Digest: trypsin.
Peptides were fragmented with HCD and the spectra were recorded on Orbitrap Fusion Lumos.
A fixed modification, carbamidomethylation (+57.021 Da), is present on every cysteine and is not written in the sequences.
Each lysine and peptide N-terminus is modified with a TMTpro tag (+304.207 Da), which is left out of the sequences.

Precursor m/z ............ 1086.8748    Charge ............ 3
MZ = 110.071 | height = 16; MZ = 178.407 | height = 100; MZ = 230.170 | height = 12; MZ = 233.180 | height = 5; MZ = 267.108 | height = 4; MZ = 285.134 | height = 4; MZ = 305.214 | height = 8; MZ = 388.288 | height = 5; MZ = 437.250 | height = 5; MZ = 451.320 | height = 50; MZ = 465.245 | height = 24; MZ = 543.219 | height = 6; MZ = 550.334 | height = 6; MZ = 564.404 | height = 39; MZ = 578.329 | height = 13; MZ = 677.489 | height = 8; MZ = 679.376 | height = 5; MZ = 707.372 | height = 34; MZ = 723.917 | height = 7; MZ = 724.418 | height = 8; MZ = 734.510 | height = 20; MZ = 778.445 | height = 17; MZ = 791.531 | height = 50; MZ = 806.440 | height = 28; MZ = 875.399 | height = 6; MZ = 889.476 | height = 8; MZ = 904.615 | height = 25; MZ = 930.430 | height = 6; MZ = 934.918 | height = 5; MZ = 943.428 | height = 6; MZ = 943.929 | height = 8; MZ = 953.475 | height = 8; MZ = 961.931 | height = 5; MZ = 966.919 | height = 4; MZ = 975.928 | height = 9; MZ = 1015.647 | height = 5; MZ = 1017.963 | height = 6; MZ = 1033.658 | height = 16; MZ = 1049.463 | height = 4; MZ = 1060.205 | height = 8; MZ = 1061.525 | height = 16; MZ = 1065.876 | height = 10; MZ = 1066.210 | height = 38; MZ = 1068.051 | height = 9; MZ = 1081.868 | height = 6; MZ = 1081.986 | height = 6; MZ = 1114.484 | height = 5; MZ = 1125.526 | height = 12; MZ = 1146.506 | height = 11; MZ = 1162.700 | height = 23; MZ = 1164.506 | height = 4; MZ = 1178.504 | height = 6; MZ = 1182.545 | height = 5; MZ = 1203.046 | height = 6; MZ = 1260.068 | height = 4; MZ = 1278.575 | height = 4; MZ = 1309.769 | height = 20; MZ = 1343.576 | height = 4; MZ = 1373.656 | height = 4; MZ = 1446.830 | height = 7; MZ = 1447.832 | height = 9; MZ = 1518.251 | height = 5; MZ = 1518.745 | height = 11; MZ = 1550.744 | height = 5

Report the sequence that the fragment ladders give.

Since the precursor at m/z 1086.8748 has charge 3+, its neutral mass is 3257.603 Da.

y series (read from the C-terminus; start 19.018, water plus a proton):
y1 451.320: +432.302 = K(+304.21)
y2 564.404: +113.084 = L/I
y3 677.489: +113.085 = L/I
y4 734.510: +57.021 = G
y5 791.531: +57.021 = G
y6 904.615: +113.084 = L/I
y7 1033.658: +129.043 = E
y8 1162.700: +129.042 = E
y9 1309.769: +147.069 = F
y10 1446.830: +137.061 = H
From the final y ion to the whole peptide (MH+): 1811.78 = a gap, left open

Series: b; read from: N-terminus; start: a proton (1.007):
b1 465.245: +464.238 = C(+57.02) with the terminal +304.21
b2 578.329: +113.084 = L/I
b3 707.372: +129.043 = E
b4 806.440: +99.068 = V
b5 953.475: +147.035 = M(+15.99)
b7 1125.526: +172.051 = a mass that would fit D + G
b8 1182.545: +57.019 = G

Between the cleavages of b 1182.545 and y 1446.830, by the precursor mass: 630.24 = a gap, left open

From these steps alone: CLEVM(ox)[172.051 Da]G[630.24 Da]HFEELGGLLK. Any L could be I.

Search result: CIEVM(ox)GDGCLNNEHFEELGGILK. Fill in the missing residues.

172.051: GD, 172.048 by calculation
630.24: C(cam)LNNE, 630.243 by calculation
The whole peptide comes to 3257.602 Da, against 3257.603 measured.

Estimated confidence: very high
Assigned peaks:
ion	m/z
y(1)+	451.320
y(2)+	564.404
y(3)+	677.489
y(4)+	734.510
y(5)+	791.531
y(6)+	904.615
y(7)+	1033.658
y(8)+	1162.700
y(9)+	1309.769
y(10)+	1446.830
y(10)++	723.917
b(1)+	465.245
b(2)+	578.329
b(3)+	707.372
b(4)+	806.440
b(5)+	953.475
b(7)+	1125.526
b(8)+	1182.545
y(7)-H2O+	1015.647
b(5)-CH4SO+	889.476
b(7)-CH4SO+	1061.525
b(9)-CH4SO+	1278.575
b(14)-NH3++	966.919
a(1)+	437.250
a(2)+	550.334
a(3)+	679.376
a(4)+	778.445
EH internal	267.108
HF internal	285.134
EHFE internal	543.219
imm(H)	110.071
whole tag	305.214
y(10)++ isotope	724.418
y(10)+ isotope	1447.832